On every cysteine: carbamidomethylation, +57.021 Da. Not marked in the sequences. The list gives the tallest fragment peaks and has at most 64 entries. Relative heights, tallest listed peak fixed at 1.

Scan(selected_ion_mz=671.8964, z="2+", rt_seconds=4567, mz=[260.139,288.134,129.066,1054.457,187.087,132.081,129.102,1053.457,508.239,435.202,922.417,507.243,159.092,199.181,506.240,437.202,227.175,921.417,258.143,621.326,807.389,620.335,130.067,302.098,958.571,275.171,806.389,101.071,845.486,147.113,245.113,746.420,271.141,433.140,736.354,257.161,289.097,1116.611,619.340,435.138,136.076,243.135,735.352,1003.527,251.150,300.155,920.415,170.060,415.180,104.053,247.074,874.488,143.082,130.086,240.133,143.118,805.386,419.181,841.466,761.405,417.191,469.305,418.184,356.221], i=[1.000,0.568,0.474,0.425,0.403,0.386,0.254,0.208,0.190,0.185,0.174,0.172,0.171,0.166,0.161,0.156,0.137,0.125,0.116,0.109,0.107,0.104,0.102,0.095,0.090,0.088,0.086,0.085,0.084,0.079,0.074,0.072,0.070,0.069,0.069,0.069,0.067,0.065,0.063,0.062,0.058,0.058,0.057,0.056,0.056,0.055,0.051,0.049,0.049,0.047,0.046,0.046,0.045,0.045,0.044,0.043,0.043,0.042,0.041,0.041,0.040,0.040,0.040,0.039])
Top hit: LLLEIKEEVKE (confidence 90%)
Precursor mass error: +2.0 ppm; Intensity explained: 8%; Backbone bonds with an ion: 4 of 10; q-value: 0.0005; Source protein: Type VI secretion protein, VC_A0107 family (HCBAA847_1598, A0AAI8MNF5); Location: 151-161; Residues whose order the peaks leave open: K6-E11
Identified fragments: 199.18 (a2), 227.18 (b2), 258.14 (y2-H2O), 469.31 (b4), 761.41 (y6), 874.49 (y7), 1003.53 (y8), 1116.61 (y9)

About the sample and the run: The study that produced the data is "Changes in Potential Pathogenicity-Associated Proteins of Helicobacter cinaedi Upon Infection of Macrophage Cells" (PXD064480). Taxonomy: Helicobacter cinaedi CCUG 18818 = ATCC BAA-847. Experimental condition: strain: ATCC BAA-847. Digestion was done with trypsin. Acquisition was done on Q Exactive HF.